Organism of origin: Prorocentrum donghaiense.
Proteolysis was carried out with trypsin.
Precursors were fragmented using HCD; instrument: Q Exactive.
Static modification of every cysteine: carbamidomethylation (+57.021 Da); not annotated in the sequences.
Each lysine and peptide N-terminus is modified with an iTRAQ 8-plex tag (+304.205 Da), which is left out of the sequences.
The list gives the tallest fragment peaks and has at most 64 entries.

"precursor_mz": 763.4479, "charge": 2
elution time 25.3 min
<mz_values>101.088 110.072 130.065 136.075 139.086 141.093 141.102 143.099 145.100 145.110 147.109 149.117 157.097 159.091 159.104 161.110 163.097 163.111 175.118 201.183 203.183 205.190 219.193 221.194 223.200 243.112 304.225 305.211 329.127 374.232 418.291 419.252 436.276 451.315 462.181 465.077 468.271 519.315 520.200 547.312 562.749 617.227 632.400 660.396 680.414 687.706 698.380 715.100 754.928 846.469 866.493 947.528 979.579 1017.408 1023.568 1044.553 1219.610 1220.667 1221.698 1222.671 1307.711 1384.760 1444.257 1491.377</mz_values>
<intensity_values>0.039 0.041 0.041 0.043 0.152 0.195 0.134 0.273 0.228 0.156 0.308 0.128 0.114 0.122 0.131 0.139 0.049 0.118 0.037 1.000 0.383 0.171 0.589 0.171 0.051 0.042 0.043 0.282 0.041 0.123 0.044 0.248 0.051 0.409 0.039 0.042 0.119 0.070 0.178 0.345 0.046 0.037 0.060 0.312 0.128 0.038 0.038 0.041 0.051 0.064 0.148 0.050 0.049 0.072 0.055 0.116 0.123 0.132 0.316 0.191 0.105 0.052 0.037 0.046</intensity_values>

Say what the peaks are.
451.315,y1 +K
680.414,y3 +TQ
866.493,y4 +W
979.579,y5 +L
419.252,b1 +N
547.312,b2 +Q
660.396,b3 +L
846.469,b4 +W
947.528,b5 +T
519.315,a2
632.400,a3
754.928,precursor-NH3^2
159.091,imm W
305.211,intact tag

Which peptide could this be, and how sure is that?
NQLWTQK
Confidence in the match: 0.98

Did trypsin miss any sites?
There are none.

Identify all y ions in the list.
y1, y3, y4 and y5.

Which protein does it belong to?
Proteasome subunit alpha type (PCOR1329_LOCUS82434, A0ABN9Y4F4, Prorocentrum cordatum), residues 86 to 92.